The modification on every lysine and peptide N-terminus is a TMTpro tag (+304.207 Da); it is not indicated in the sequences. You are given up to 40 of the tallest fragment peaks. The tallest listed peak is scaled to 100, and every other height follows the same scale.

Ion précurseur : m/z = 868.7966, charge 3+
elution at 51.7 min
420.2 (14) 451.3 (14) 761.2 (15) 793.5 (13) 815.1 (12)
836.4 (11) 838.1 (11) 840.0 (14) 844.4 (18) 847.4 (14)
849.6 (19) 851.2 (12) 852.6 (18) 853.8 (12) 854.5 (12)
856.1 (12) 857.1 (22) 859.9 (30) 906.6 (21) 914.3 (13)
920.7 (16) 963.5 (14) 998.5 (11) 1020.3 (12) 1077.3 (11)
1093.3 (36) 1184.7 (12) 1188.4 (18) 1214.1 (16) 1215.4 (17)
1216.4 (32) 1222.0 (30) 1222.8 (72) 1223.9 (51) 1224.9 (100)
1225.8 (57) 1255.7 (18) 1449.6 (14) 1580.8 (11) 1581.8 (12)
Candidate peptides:
- DGSGTALGWTVAWKNNYR [99%]
Modifications: only the fixed ones | Error: -2.4 ppm | Backbone bonds with an ion: 8 of 17 | Source protein: Streptavidin (P22629) | Protein positions: 91-108 | Termini: one end was not made by the enzyme | Order taken from the database: G2-A6, L7-G8, W9-V11, N16-R18
Annotation:
420.2,b1
793.5,b6
906.6,b7 or y12^2
963.5,b8
998.5,y5
1020.3,b14^2
1077.3,b15^2
1093.3,y17^2
1184.7,y6
1255.7,y7

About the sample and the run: The sample derives from Homo sapiens. Conditions of this sample: strain: HEK293T; material: cultured cells; extract: AHA-labelled newly synthesized proteins, streptavidin enrichment. For digestion, trypsin was used. Instrument: Orbitrap Fusion Lumos; fragmentation: CID. Expect fragment mass errors of up to 0.5 m/z.